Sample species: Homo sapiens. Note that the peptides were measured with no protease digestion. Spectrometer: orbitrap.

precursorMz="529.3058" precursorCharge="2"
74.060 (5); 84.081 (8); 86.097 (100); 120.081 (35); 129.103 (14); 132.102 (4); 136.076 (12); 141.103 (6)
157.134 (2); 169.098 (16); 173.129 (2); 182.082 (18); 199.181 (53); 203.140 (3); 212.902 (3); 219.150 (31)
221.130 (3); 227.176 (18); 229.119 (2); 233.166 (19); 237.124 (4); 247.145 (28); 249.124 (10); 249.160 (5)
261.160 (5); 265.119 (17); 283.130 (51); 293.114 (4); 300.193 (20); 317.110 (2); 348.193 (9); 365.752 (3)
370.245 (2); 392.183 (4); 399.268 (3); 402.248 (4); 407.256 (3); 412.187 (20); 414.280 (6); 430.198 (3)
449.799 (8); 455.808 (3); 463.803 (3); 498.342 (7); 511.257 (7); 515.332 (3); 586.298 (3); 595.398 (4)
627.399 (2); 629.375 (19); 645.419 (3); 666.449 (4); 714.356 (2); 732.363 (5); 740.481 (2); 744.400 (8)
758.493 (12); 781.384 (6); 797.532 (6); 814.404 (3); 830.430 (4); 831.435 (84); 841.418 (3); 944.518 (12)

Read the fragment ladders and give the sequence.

With m/z 529.3058 and charge 2+, the precursor has a neutral mass of 1056.597 Da.

Stepping through the y ions from the C-terminus, beginning from water plus a proton (19.018):
y ion 402.248: +383.230 = an unread stretch
y ion 515.332: +113.084 = L/I
y ion 629.375: +114.043 = N
y ion 744.400: +115.025 = D
y ion 831.435: +87.035 = S
y ion 944.518: +113.083 = L/I
The whole peptide (MH+) lies 113.09 above the last y ion, matching L/I

From these steps alone: LLSDNL[383.230 Da]. I and L are not distinguished.

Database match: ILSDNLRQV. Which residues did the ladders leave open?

Gap 383.230 -> RQV (383.228)
Total: 1056.593 Da calculated, 1056.597 Da from the precursor.

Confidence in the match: almost certain
Fragment assignments: 86.097 = Imm-L/I, 831.435 = y7, 199.181 = a2, 629.375 = y5, 227.176 = b2, 944.518 = y8, 744.400 = y6, 402.248 = y3, 814.404 = y7-17, 515.332 = y4, 430.198 = int LSDN, 317.110 = int SDN, 229.119 = y2-17